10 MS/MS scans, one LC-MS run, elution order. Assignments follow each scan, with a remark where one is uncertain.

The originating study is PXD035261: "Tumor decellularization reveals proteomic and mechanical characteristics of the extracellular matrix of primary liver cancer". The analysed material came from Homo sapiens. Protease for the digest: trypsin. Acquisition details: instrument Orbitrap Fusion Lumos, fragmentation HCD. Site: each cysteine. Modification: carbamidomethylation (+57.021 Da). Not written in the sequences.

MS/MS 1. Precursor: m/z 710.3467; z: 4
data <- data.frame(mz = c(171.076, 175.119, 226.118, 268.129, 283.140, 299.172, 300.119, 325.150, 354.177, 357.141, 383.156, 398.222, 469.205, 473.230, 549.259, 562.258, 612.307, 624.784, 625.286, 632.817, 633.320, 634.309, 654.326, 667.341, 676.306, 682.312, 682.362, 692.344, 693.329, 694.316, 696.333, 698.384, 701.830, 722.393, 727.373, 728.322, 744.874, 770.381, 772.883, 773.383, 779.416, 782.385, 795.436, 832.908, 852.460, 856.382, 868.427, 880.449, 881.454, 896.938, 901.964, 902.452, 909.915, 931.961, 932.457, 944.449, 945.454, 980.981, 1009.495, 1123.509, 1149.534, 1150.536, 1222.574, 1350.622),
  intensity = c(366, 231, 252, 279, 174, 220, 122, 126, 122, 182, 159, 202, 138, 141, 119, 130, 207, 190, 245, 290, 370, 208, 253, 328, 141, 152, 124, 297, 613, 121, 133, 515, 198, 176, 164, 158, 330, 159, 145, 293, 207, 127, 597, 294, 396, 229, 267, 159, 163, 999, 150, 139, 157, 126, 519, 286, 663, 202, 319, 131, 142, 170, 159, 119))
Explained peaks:
| m/z | ion |
|---|---|
| 698.384 | y7+ |
| 795.436 | y8+ |
| 398.222 | y8++ |
| 852.460 | y9+ |
| 744.874 | y17++ |
| 773.383 | y18++ |
| 856.382 | b10+ |
| 1123.509 | b13+ |
| 562.258 | b13++ |
| 1222.574 | b14+ |
| 1350.622 | b16+ |
| 909.915 | b22++ |
| 226.118 | internal AGP |
| 268.129 | internal GPP(+15.99) |
| 283.140 | internal GPQ |
| 300.119 | internal P(+15.99)GE |
| 325.150 | internal GGPP(+15.99) |
| 469.205 | internal PP(+15.99)GGSG |
Putative IDs: {"GAP(+15.99)GEKGEGGPP(+15.99)GVAGPP(+15.99)GGSGPAGPP(+15.99)GPQGVK": "30%"}

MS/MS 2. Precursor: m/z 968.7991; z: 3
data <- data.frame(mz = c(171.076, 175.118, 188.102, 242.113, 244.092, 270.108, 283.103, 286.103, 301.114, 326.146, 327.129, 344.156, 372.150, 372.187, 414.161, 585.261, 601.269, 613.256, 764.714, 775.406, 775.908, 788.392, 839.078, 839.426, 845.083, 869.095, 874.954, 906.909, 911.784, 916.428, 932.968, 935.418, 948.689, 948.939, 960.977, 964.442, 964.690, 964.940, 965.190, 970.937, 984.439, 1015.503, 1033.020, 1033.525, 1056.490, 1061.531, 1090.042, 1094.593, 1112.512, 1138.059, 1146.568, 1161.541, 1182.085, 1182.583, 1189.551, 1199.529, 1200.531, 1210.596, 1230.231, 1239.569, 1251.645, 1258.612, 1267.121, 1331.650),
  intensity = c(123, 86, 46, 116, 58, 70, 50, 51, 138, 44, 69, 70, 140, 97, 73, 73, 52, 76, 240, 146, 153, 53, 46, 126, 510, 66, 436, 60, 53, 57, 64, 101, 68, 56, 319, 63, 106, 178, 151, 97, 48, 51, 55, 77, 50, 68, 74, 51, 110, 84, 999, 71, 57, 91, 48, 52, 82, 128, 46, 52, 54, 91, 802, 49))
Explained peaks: no ion series assigned
Putative IDs: unknown

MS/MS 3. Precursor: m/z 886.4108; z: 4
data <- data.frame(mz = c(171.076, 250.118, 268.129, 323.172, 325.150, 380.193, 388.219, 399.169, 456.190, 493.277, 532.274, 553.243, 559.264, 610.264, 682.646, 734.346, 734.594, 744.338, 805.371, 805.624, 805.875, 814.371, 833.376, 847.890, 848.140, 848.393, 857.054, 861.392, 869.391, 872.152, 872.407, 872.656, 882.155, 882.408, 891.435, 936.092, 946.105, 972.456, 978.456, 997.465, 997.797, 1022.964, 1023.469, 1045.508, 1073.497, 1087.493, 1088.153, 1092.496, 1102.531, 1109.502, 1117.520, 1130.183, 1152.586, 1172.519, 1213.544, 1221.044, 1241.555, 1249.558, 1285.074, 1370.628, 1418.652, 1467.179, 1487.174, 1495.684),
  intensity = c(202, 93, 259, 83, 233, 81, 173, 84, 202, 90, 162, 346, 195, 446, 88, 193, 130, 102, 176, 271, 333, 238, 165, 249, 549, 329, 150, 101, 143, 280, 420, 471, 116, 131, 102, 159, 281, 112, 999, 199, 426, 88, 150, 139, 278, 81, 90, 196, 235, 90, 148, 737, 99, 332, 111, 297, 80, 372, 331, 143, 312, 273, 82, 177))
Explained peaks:
| m/z | ion |
|---|---|
| 388.219 | y4+ |
| 532.274 | y6+ |
| 1117.520 | y12+ |
| 559.264 | y12++ |
| 744.338 | y16++ |
| 1022.964 | y22++ |
| 1087.493 | y23++ |
| 1172.519 | y25++ |
| 1221.044 | y26++ |
| 814.371 | y26+++ |
| 1249.558 | y27++ |
| 833.376 | y27+++ |
| 1285.074 | y28++ |
| 857.054 | y28+++ |
| 1418.652 | y31++ |
| 946.105 | y31+++ |
| 1467.179 | y32++ |
| 978.456 | y32+++ |
| 1495.684 | y33++ |
| 997.465 | y33+++ |
| 1073.497 | y35+++ |
| 1092.496 | y36+++ |
| 1130.183 | y37+++ |
| 847.890 | y37++++ |
| 872.152 | y38++++ |
| 268.129 | b3+ |
| 325.150 | b4+ |
| 553.243 | b6+ |
| 610.264 | b7+ |
| 861.392 | b10+ |
| 1045.508 | b12+ |
| 1102.531 | b13+ |
| 1213.544 | b27++ |
| 1370.628 | b31++ |
| 1023.469 | b34+++ |
| 1487.174 | y33-NH3++ |
| 250.118 | b3-H2O+ |
| 882.155 | parent-NH3++++ |
| 171.076 | internal P(+15.99)G |
| 399.169 | internal P(+15.99)GPM |
| 456.190 | internal P(+15.99)GPMG |
| 493.277 | internal PPGLAG |
| 848.140 | y37++++ 13C |
| 848.393 | y37++++ 13C2 |
| 872.407 | y38++++ 13C |
| 872.656 | y38++++ 13C2 |
| 882.408 | parent-NH3++++ 13C |
| 997.797 | y33+++ 13C |
Putative IDs: {"GPP(+15.99)GPMGPPGLAGPP(+15.99)GESGREGAP(+15.99)GAEGSP(+15.99)GRDGSP(+15.99)GAK": "45%", "GP(+15.99)PGPMGPPGLAGPP(+15.99)GESGREGAP(+15.99)GAEGSP(+15.99)GRDGSP(+15.99)GAK": "30%"}

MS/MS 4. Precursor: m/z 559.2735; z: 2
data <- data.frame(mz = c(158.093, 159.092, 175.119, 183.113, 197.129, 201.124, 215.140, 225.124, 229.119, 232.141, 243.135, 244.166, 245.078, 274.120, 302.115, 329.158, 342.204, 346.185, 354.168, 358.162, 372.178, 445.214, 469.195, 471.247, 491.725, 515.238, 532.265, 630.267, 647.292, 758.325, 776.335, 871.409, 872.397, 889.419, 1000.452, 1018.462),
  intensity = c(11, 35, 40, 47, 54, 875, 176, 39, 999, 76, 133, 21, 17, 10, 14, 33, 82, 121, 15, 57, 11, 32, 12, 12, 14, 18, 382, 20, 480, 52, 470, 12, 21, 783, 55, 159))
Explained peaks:
| m/z | ion |
|---|---|
| 532.265 | y4+ |
| 889.419 | y7+ |
| 445.214 | y7++ |
| 1018.462 | y8+ |
| 229.119 | b2+ |
| 358.162 | b3+ |
| 515.238 | y4-NH3+ |
| 372.178 | y6-NH3++ |
| 871.409 | y7-H2O+ |
| 872.397 | y7-NH3+ |
| 1000.452 | y8-H2O+ |
| 201.124 | a2+ |
Putative IDs: {"VEEDIQQQ(+0.98)K": "40%", "VEEDIQQ(+0.98)QK": "35%", "VEEDIQ(+0.98)QQK": "10%", "VEEIDQ(+0.98)QQK": "10%"}

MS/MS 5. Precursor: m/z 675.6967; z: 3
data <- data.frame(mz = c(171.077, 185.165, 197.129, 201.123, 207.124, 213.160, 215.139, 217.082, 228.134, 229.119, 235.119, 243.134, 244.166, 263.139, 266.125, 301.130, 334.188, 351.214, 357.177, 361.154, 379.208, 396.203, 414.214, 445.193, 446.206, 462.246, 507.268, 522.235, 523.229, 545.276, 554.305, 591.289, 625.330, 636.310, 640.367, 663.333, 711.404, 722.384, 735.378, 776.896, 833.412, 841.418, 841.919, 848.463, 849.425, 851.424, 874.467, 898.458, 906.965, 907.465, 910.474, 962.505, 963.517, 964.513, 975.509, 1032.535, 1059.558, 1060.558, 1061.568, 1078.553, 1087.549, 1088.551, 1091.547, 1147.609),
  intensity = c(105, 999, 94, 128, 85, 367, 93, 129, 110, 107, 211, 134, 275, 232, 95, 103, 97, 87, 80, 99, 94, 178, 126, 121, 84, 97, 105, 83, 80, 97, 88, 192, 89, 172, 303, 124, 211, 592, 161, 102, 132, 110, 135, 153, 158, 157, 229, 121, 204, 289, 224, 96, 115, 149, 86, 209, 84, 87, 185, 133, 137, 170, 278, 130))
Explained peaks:
| m/z | ion |
|---|---|
| 625.330 | y5+ |
| 722.384 | y6+ |
| 851.424 | y7+ |
| 964.513 | y8+ |
| 1078.553 | y9+ |
| 906.965 | y16++ |
| 963.517 | y17++ |
| 213.160 | b2+ |
| 848.463 | b8+ |
| 1061.568 | b10+ |
| 243.134 | y2-H2O+ |
| 833.412 | y7-H2O+ |
| 841.418 | y15-H2O++ |
| 841.919 | y15-NH3++ |
| 898.458 | y16-NH3++ |
| 874.467 | b16-NH3++ |
| 185.165 | a2+ |
| 266.125 | internal GAH |
| 334.188 | internal PHV |
| 357.177 | internal QEV |
| 379.208 | internal LGAH |
| 462.246 | internal PHVQ |
| 591.289 | internal PHVQE |
| 907.465 | y16++ 13C |
Putative IDs: {"VILGAHQEVNLEPHVQEI": "90%"}

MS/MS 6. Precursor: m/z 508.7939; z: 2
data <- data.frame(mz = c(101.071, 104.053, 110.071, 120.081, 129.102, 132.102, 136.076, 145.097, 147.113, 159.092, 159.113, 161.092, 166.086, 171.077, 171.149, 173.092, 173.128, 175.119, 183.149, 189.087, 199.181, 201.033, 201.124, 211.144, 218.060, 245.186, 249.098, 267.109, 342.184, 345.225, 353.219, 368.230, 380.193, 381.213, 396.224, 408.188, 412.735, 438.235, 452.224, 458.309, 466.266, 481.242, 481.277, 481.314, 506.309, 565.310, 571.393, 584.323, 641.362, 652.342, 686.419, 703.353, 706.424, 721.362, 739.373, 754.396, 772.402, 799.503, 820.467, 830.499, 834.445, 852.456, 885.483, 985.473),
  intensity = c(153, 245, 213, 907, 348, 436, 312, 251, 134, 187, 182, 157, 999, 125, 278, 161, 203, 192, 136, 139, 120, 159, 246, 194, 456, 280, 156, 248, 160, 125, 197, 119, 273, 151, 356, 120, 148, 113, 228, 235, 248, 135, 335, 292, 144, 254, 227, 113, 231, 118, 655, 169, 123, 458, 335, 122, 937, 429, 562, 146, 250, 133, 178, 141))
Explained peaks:
| m/z | ion |
|---|---|
| 132.102 | y1+ |
| 245.186 | y2+ |
| 189.087 | b2+ |
| 641.362 | b6+ |
| 772.402 | b7+ |
| 885.483 | b8+ |
| 171.077 | b2-H2O+ |
| 754.396 | b7-H2O+ |
| 161.092 | a2+ |
| 104.053 | M immonium |
Putative IDs: {"TSNKPLMII": "95%"}

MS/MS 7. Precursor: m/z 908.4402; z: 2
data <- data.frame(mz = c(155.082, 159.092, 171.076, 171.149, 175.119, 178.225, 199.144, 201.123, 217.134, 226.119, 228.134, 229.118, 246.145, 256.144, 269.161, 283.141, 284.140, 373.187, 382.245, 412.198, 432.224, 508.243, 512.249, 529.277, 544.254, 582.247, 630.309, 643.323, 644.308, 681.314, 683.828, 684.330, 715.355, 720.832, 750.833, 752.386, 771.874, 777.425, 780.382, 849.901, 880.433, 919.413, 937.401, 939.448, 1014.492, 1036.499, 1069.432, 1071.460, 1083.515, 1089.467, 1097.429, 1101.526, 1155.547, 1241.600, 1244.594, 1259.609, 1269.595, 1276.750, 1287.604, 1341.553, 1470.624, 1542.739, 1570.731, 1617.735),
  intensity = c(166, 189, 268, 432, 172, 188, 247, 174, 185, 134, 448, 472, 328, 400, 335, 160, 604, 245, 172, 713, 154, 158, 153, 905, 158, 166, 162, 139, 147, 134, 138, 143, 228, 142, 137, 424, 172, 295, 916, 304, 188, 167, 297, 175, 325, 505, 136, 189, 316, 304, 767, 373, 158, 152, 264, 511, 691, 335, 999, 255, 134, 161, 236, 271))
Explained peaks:
| m/z | ion |
|---|---|
| 246.145 | y2+ |
| 432.224 | y3+ |
| 529.277 | y4+ |
| 715.355 | y5+ |
| 939.448 | y7+ |
| 1036.499 | y8+ |
| 1244.594 | y10+ |
| 1617.735 | y14+ |
| 199.144 | b2+ |
| 643.323 | b7+ |
| 780.382 | b8+ |
| 1014.492 | b10+ |
| 1101.526 | b11+ |
| 1287.604 | b12+ |
| 644.308 | b12++ |
| 1570.731 | b14+ |
| 849.901 | b15++ |
| 228.134 | y2-H2O+ |
| 229.118 | y2-NH3+ |
| 512.249 | y4-NH3+ |
| 1155.547 | y9-H2O+ |
| 1083.515 | b11-H2O+ |
| 1269.595 | b12-H2O+ |
| 683.828 | b13-H2O++ |
| 171.149 | a2+ |
| 752.386 | a8+ |
| 1259.609 | a12+ |
| 1542.739 | a14+ |
| 256.144 | internal WP-CO |
| 284.140 | internal WP |
| 412.198 | internal PWQ |
| 159.092 | W immonium |
| 684.330 | b13-H2O++ 13C |
Putative IDs: {"VVGGCVAHPHSWPWQV": "99%"}

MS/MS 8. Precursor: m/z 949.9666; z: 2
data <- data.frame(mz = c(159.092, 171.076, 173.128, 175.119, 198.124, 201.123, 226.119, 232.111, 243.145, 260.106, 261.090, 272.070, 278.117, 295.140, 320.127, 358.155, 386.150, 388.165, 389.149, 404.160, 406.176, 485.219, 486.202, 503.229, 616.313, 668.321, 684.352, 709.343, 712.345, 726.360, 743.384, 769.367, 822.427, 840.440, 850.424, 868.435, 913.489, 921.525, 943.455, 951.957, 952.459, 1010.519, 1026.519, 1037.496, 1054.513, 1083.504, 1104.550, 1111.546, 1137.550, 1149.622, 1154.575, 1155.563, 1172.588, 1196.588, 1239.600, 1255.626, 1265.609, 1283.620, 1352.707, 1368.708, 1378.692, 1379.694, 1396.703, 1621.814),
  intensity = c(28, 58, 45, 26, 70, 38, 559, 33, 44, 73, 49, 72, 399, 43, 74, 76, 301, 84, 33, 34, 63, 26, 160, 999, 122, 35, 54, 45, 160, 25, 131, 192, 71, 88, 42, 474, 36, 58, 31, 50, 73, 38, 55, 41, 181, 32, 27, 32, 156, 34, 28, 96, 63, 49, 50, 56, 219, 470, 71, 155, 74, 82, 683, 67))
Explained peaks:
| m/z | ion |
|---|---|
| 278.117 | y2+ |
| 406.176 | y3+ |
| 503.229 | y4+ |
| 616.313 | y5+ |
| 201.123 | b2+ |
| 712.345 | b6+ |
| 769.367 | b7+ |
| 868.435 | b8+ |
| 1054.513 | b9+ |
| 1155.563 | b10+ |
| 1283.620 | b11+ |
| 1396.703 | b12+ |
| 1621.814 | b14+ |
| 260.106 | y2-H2O+ |
| 388.165 | y3-H2O+ |
| 389.149 | y3-NH3+ |
| 485.219 | y4-H2O+ |
| 486.202 | y4-NH3+ |
| 850.424 | b8-H2O+ |
| 1137.550 | b10-H2O+ |
| 1265.609 | b11-H2O+ |
| 1378.692 | b12-H2O+ |
| 173.128 | a2+ |
| 684.352 | a6+ |
| 840.440 | a8+ |
| 1026.519 | a9+ |
| 1255.626 | a11+ |
| 1368.708 | a12+ |
| 198.124 | internal PQ-CO |
| 226.119 | internal PQ |
| 386.150 | internal PQC |
| 159.092 | W immonium |
| 1379.694 | b12-H2O+ 13C |
Putative IDs: {"SITCIHGVWTQLPQCV": "99%"}

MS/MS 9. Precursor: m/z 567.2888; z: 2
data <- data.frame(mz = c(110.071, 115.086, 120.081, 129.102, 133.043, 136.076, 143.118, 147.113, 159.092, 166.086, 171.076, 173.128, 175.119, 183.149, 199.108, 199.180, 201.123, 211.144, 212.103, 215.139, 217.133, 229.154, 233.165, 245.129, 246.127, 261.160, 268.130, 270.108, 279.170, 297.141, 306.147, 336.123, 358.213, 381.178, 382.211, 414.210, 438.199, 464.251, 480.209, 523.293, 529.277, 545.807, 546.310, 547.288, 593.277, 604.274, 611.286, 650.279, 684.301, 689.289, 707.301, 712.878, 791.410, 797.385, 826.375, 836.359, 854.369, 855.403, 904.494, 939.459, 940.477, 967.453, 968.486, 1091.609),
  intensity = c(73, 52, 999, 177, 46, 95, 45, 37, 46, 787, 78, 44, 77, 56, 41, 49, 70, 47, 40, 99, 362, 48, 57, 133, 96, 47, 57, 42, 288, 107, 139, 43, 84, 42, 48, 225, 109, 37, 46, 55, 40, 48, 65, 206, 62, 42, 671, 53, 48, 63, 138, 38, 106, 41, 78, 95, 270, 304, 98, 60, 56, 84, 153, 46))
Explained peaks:
| m/z | ion |
|---|---|
| 166.086 | y1+ |
| 279.170 | y2+ |
| 523.293 | y4+ |
| 464.251 | b4+ |
| 611.286 | b5+ |
| 306.147 | b5++ |
| 855.403 | b7+ |
| 968.486 | b8+ |
| 261.160 | y2-H2O+ |
| 547.288 | b5-CH4SO+ |
| 593.277 | b5-H2O+ |
| 297.141 | b5-H2O++ |
| 791.410 | b7-CH4SO+ |
| 904.494 | b8-CH4SO+ |
| 217.133 | internal PF-CO |
| 245.129 | internal PF |
| 336.123 | internal STM(+15.99) |
| 358.213 | internal PFL |
| 120.081 | F immonium |
Putative IDs: {"KFSTM(+15.99)PFLF": "95%"}

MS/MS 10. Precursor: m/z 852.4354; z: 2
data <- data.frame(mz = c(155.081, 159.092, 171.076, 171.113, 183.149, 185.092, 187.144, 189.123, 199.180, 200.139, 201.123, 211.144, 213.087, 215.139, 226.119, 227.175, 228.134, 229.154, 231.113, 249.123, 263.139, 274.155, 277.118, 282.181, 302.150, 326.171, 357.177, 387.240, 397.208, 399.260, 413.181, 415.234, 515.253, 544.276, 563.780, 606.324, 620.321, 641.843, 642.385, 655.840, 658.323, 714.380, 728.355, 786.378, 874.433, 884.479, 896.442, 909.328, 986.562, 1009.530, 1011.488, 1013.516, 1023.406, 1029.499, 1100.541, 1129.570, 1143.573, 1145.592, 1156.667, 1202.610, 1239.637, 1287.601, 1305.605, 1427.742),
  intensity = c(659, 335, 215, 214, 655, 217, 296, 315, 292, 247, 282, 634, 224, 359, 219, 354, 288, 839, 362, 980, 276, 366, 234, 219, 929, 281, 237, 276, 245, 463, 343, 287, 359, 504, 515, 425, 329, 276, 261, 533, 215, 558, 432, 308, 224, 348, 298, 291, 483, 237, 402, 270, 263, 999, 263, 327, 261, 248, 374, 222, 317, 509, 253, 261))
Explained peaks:
| m/z | ion |
|---|---|
| 189.123 | y2+ |
| 399.260 | y4+ |
| 642.385 | y6+ |
| 884.479 | y8+ |
| 1013.516 | y9+ |
| 1427.742 | y13+ |
| 714.380 | y13++ |
| 277.118 | b2+ |
| 1305.605 | b11+ |
| 171.113 | y2-H2O+ |
| 413.181 | b4-H2O+ |
| 1287.601 | b11-H2O+ |
| 249.123 | a2+ |
| 282.181 | internal PLA |
| 302.150 | internal FPG |
| 326.171 | internal DPL |
| 357.177 | internal LEN |
| 397.208 | internal DPLA |
| 415.234 | internal PGFL |
| 544.276 | internal PGFLE |
| 658.323 | internal PGFLEN |
Putative IDs: {"EFPGFLENQKDPLAV": "90%"}